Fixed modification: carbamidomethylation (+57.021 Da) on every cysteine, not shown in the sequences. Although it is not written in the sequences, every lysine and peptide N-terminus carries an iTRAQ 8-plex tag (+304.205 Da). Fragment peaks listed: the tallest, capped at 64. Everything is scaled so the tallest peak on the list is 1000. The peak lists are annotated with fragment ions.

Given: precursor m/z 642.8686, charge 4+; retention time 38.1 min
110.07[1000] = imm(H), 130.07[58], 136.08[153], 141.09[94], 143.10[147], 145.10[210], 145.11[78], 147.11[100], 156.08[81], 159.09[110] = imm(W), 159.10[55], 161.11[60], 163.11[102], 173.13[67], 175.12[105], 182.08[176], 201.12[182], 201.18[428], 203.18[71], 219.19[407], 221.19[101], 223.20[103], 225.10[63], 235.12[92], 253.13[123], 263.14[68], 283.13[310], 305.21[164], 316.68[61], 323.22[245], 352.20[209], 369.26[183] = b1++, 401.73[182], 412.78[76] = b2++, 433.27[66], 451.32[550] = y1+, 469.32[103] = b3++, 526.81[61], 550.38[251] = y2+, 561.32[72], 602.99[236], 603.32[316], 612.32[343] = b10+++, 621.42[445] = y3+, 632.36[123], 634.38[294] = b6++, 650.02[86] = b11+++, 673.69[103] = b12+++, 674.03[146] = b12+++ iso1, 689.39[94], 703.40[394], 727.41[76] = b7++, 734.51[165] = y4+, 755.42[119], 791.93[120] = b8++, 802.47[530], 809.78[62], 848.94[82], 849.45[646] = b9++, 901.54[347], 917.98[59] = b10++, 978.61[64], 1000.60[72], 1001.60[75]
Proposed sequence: KSLTNDWEDHLAVK (99%)
PTMs: only the fixed ones
Elemental formula: C94[13C]21H186N29[15N]3O33
Precursor error: -0.9 ppm
Intensity explained: 40%
Cleavages seen: 11 of 13
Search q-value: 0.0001

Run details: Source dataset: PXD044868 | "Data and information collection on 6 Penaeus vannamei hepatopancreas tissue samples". Sample from Penaeus vannamei. The sample: material: hepatopancreas; treatment: white spot syndrome virus infection; time: 12 h post infection. Protease: trypsin. The experiment used Q Exactive HF as its mass spectrometer.